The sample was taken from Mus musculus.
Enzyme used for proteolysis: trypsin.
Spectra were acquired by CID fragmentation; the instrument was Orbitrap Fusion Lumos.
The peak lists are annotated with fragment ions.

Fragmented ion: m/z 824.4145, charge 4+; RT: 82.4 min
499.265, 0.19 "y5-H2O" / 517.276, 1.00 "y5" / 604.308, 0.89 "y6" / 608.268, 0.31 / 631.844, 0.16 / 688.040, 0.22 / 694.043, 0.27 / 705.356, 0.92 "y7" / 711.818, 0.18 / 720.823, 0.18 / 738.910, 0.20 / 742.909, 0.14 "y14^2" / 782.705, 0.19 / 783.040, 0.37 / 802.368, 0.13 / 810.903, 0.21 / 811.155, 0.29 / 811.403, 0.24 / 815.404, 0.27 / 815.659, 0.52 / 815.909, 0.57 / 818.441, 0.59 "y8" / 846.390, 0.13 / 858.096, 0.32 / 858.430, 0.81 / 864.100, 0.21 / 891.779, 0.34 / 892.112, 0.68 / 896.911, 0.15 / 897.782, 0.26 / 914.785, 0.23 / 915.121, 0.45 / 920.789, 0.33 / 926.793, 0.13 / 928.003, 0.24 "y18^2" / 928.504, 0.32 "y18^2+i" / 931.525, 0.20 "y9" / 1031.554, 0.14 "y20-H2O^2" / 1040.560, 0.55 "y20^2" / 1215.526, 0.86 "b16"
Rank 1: FGAMGGGGPS(-18.01)AAGGGTPQPTATPTLNQLLTSPSSAR
Confidence: 25%
Alternative assignments: FGAMGGGGPSAAGGGT(-18.01)PQPTATPTLNQLLTSPSSAR - 10%
Too few site-determining ions to place the modification firmly.